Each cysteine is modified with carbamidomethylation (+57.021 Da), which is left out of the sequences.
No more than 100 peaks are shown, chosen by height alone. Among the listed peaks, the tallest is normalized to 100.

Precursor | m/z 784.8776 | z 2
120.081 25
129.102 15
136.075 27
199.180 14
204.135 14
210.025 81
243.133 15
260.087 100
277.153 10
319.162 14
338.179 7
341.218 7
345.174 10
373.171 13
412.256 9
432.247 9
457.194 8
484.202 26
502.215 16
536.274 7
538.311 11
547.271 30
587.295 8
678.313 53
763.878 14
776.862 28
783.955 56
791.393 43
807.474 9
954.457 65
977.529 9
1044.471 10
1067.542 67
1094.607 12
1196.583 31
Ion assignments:
- 129.102: y1-H2O
- 136.075: imm Y
- 204.135: y2
- 243.133: int LE
- 260.087: b3
- 277.153: int LY
- 319.162: y3
- 345.174: a4
- 373.171: b4
- 432.247: y4
- 484.202: b5-H2O
- 502.215: b5
- 547.271: y5
- 678.313: y6
- 791.393: y7
- 954.457: y8
- 1067.542: y9
- 1196.583: y10
Rank 1: SGDLELYIMDIDGK - 99%
Elemental formula: C68H109N15O25S; Calculated mass: 1567.7440 Da; Precursor error: -2.1 ppm; Matched intensity: 64%; Bond coverage: 10 of 13; Taxon: Caenorhabditis elegans; Order not shown by the fragments: S1-D3, G13-K14

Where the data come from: Sample species: Caenorhabditis elegans. Sample details: material: whole worms; extract: tryptic digest of worm lysate. Protein cleavage by trypsin. Tandem mass spectra were obtained on Q Exactive.